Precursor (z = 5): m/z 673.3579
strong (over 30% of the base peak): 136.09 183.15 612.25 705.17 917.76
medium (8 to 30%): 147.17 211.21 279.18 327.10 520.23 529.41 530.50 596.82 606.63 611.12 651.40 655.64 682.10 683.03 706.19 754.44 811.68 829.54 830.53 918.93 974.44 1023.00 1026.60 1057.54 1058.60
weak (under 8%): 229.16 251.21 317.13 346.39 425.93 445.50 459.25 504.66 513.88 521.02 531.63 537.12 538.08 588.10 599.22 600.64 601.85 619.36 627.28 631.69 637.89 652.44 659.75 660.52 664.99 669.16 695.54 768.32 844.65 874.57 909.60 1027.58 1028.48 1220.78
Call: NGDKLATELDYVPLPDNVVGLIHEEWKGIK
Match confidence: very high, 99%
Other possibilities: nothing close
Chemical formula: C153H240N38O47
Intensity explained: 54%
Backbone bonds with an ion: 14 of 29
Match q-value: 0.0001
Precursor neutral mass: 3361.753 Da
Order not fixed by the main ion series: N1-A6, T7-E8, L9-D10, P15-D16, G20-I22, H23-K27, G28-I29
Matched peaks:
mz,ion
136.09,immonium Y
147.17,y1+
317.13,y3+
513.88,y8++
529.41,b10++
599.22,b6+
611.12,b11++
612.25,y16+++
655.64,y11++
660.52,b12++
705.17,y12++
754.44,y13++
811.68,y14++
829.54,b8+
917.76,y16++
974.44,y17++
1023.00,y18++
1026.60,y8+
1057.54,b10+
1058.60,b10+ iso1
1220.78,b11+

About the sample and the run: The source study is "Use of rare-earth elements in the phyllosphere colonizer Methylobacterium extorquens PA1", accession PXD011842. Organism(s): Methylorubrum extorquens PA1. The sample: strain: PA1; material: bacterial cells; setting: in planta (Arabidopsis thaliana phyllosphere). Protease: trypsin. Fragmentation was carried out by HCD, with Orbitrap Fusion as the instrument. Expect fragment mass errors of up to 0.5 m/z.